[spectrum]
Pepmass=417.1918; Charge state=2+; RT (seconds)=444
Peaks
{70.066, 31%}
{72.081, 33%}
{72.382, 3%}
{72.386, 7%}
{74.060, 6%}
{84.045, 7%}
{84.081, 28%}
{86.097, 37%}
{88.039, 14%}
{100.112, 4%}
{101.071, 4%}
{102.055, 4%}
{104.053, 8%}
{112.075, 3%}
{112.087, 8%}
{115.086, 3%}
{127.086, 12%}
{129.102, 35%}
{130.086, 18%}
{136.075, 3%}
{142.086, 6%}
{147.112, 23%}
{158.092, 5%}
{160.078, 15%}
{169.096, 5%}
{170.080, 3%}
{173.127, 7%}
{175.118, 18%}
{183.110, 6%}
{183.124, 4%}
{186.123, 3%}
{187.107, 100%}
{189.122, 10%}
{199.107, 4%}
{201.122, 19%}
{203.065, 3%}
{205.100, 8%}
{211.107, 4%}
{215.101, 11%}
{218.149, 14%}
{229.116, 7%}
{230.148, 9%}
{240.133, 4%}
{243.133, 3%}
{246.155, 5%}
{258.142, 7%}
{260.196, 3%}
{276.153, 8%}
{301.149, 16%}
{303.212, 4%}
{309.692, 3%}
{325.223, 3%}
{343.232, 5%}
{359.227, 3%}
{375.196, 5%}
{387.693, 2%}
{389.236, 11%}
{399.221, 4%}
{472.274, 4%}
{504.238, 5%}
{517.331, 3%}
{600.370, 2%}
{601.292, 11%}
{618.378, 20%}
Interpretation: MTPEEAR, 99%
Modifications: none
Molecular formula: C33H56N10O13S
Matched intensity: 20%
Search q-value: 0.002
From protein: Uncharacterized protein (NITMOv2_1981, A0A0K2GBS0)
Neutral mass: 832.369 Da
Explained peaks: 175.12 (y1) | 246.16 (y2) | 375.20 (y3) | 504.24 (y4) | 601.29 (y5) | 301.15 (y5^2) | 158.09 (y1-NH3) | 205.10 (a2) | 70.07 (P immonium) | 74.06 (T immonium) | 84.05 (E-H2O immonium) | 102.06 (E immonium) | 104.05 (M immonium) | 112.09 (R-NH3 immonium)

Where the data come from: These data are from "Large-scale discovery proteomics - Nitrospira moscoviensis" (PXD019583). The analysed material came from Nitrospira moscoviensis. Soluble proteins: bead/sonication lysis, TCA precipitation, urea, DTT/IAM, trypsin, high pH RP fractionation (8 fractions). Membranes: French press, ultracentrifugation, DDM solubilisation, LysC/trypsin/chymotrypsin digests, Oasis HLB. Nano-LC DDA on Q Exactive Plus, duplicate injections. Sample details: run type: fraction series; strain: M-1; genome: NZ_CP011801.1; material: cells; medium: NOB mineral salts medium with nitrite; setting: membrane bioreactor, steady state; extract: soluble protein fraction, high pH reversed-phase fractionated; fraction: high pH fraction 1. Proteins were digested with trypsin.